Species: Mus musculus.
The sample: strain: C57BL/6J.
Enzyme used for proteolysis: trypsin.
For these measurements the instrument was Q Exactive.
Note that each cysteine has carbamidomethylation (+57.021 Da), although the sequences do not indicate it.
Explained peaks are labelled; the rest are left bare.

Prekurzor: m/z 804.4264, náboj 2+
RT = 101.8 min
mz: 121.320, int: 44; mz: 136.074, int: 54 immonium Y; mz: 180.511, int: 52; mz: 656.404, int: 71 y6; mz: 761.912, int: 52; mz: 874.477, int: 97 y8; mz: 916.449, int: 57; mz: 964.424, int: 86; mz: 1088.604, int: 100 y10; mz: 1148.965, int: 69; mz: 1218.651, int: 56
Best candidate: YNLETLMSPLGITR, about even, 60%
Neutral mass: 1606.838 Da